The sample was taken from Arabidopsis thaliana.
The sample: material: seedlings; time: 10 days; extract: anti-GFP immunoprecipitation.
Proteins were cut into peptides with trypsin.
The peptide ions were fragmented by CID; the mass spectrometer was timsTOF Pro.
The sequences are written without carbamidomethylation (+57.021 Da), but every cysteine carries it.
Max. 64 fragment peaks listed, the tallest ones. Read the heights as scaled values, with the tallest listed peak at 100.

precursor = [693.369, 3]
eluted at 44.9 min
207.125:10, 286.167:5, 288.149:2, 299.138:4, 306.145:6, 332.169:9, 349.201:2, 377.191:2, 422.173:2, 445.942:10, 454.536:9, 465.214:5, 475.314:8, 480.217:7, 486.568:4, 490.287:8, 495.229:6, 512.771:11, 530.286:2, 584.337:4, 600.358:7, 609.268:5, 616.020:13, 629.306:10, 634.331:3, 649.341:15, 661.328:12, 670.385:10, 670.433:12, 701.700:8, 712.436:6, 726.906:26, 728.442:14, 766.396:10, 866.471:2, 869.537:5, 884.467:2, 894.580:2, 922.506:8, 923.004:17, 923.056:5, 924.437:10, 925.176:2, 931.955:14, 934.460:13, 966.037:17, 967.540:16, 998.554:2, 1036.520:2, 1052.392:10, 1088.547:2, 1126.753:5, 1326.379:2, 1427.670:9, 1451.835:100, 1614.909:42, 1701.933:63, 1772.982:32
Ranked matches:
1) FSAASYPDLKEQAPVSVLR (90%)
PTMs: none | Elemental formula: C94H148N24O29 | Measured neutral mass: 2077.085 Da | Order not shown by the fragments: P7-K10, Q12-A13, P14-R19
Ions assigned:
207.125:10 [?], 286.167:5 [?], 288.149:2 [?], 299.138:4 [?], 306.145:6 [b3], 332.169:9 [?], 349.201:2 [?], 377.191:2 [b4], 422.173:2 [?], 445.942:10 [?], 454.536:9 [?], 465.214:5 [?], 475.314:8 [?], 480.217:7 [?], 486.568:4 [?], 490.287:8 [?], 495.229:6 [?], 512.771:11 [?], 530.286:2 [?], 584.337:4 [?], 600.358:7 [?], 609.268:5 [b6-H2O], 616.020:13 [?], 629.306:10 [?], 634.331:3 [?], 649.341:15 [?], 661.328:12 [?], 670.385:10 [?], 670.433:12 [y6], 701.700:8 [?], 712.436:6 [?], 726.906:26 [?], 728.442:14 [?], 766.396:10 [?], 866.471:2 [?], 869.537:5 [y8], 884.467:2 [?], 894.580:2 [?], 922.506:8 [y17++], 923.004:17 [?], 923.056:5 [?], 924.437:10 [?], 925.176:2 [?], 931.955:14 [?], 934.460:13 [?], 966.037:17 [y18++], 967.540:16 [?], 998.554:2 [y9], 1036.520:2 [?], 1052.392:10 [?], 1088.547:2 [?], 1126.753:5 [?], 1326.379:2 [?], 1427.670:9 [?], 1451.835:100 [y13], 1614.909:42 [y14], 1701.933:63 [y15], 1772.982:32 [y16]